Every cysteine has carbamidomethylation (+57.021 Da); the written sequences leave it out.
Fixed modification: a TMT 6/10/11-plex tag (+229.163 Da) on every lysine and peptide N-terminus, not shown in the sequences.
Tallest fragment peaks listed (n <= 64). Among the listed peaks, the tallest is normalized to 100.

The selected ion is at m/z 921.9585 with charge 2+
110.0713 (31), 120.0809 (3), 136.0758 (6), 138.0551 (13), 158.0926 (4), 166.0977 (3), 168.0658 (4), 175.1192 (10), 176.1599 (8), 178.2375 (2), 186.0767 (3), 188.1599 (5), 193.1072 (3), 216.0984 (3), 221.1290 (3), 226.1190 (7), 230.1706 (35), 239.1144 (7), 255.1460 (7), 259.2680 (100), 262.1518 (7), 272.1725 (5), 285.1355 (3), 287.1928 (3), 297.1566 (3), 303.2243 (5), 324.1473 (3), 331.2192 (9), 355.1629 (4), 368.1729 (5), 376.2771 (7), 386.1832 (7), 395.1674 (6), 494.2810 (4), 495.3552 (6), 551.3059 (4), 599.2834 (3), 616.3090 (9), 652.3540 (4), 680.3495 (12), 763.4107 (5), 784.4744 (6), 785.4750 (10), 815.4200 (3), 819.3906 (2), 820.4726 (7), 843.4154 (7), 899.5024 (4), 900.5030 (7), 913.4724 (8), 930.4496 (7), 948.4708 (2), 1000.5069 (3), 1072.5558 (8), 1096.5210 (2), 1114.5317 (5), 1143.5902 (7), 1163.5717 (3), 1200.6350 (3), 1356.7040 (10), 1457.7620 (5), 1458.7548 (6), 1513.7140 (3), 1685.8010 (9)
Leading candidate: TYGEYSPSLPQESR, firm, 99%
Mods: only the fixed ones
Chemical formula: C78[13C]4H124N19[15N]O28
Explained intensity: 31%
Cleavages seen: 10 of 13
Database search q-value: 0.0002
From protein: Uncharacterized transcriptional regulatory protein YvcP (yvcP, O06978)
Location: 119-132
Observed mass: 1841.902 Da
Identified fragments:
110.0713 31 ?
120.0809 3 ?
136.0758 6 immonium Y
138.0551 13 ?
158.0926 4 y1-NH3
166.0977 3 ?
168.0658 4 ?
175.1192 10 y1
176.1599 8 ?
178.2375 2 ?
186.0767 3 ?
188.1599 5 ?
193.1072 3 ?
216.0984 3 ?
221.1290 3 ?
226.1190 7 ?
230.1706 35 intact tag
239.1144 7 ?
255.1460 7 ?
259.2680 100 ?
262.1518 7 y2
272.1725 5 ?
285.1355 3 ?
287.1928 3 ?
297.1566 3 ?
303.2243 5 a1
324.1473 3 ?
331.2192 9 b1
355.1629 4 PQE internal
368.1729 5 ?
376.2771 7 ?
386.1832 7 ?
395.1674 6 ?
494.2810 4 b2
495.3552 6 ?
551.3059 4 b3
599.2834 3 y5-NH3
616.3090 9 y5
652.3540 4 a4
680.3495 12 b4
763.4107 5 ?
784.4744 6 ?
785.4750 10 ?
815.4200 3 a5
819.3906 2 ?
820.4726 7 ?
843.4154 7 b5
899.5024 4 ?
900.5030 7 ?
913.4724 8 y8
930.4496 7 b6
948.4708 2 ?
1000.5069 3 y9
1072.5558 8 ?
1096.5210 2 b8-H2O
1114.5317 5 b8
1143.5902 7 ?
1163.5717 3 y10
1200.6350 3 ?
1356.7040 10 ?
1457.7620 5 ?
1458.7548 6 ?
1513.7140 3 ?
1685.8010 9 ?

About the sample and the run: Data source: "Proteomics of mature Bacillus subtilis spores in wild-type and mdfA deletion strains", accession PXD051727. Organism of origin: Bacillus subtilis PY79. Sample conditions: strain: PY79; material: mature spores; extract: high pH reversed-phase peptide fraction; fraction: 2. Protease used: trypsin. These spectra were measured on Orbitrap Fusion.